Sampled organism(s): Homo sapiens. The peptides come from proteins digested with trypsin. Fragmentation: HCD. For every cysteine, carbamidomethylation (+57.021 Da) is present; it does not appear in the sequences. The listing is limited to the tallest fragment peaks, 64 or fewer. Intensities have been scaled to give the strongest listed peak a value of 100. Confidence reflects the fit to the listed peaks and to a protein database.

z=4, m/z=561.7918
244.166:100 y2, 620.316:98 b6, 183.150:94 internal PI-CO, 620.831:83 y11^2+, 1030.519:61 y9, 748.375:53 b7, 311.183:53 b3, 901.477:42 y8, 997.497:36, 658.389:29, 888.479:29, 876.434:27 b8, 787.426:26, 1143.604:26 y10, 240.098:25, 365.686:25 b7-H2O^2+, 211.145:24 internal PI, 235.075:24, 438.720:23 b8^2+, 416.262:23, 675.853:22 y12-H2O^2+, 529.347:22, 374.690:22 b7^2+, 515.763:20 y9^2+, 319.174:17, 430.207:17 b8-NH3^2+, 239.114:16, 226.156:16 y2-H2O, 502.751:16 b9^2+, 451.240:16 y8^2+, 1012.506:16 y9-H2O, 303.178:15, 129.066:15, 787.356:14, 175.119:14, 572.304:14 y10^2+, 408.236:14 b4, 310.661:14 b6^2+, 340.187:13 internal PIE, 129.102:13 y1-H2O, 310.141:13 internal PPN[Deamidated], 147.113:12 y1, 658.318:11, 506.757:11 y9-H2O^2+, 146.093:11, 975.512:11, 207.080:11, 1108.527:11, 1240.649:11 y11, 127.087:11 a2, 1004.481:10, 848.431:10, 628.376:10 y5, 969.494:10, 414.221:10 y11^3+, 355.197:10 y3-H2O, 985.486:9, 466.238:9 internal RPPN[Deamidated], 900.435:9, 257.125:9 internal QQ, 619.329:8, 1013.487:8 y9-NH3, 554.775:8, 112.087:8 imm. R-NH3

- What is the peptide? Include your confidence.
  GPRPPN[Deamidated]QQQPIEGTDRVEPK, probability 0.95; else GPRPPNQ[Deamidated]QQPIEGTDRVEPK, probability 0.05

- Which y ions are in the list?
  y1, y2, y5, y8, y9, y10 and y11.